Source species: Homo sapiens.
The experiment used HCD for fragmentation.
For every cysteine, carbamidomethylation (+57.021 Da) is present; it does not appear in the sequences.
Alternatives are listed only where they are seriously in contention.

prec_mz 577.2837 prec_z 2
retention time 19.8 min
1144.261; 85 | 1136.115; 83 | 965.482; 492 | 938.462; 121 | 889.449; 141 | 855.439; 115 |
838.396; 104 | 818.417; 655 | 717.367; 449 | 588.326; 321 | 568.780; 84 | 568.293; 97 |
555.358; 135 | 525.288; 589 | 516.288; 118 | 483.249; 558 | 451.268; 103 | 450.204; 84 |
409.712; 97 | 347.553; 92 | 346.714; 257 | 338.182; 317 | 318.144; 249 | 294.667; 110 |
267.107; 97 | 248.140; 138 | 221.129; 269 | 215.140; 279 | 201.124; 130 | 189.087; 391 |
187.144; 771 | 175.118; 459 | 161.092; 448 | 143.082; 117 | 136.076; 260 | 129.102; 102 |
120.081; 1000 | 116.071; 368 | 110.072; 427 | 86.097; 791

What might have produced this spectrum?
STFTEHLYR
Reliability: confident, 99%
Lower-ranked matches: -

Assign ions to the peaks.
| m/z | ion |
|---|---|
| 86.10 | immonium L/I |
| 110.07 | immonium H |
| 120.08 | immonium F |
| 136.08 | immonium Y |
| 161.09 | a2 |
| 175.12 | y1 |
| 189.09 | b2 |
| 267.11 | int. EH |
| 294.67 | y4(2+) |
| 318.14 | b3-H2O |
| 338.18 | y2 |
| 409.71 | y6(2+) |
| 451.27 | y3 |
| 483.25 | y7(2+) |
| 568.78 | precursor-NH3(2+) |
| 588.33 | y4 |
| 717.37 | y5 |
| 818.42 | y6 |
| 965.48 | y7 |

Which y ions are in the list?
y1, y2, y3, y4, y5, y6 and y7.

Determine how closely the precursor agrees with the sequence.
We calculate m/z 577.2855, so the error is -3.1 ppm.

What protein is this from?
Mini-chromosome maintenance complex-binding protein (MCMBP, Q9BTE3), residues 400 to 408.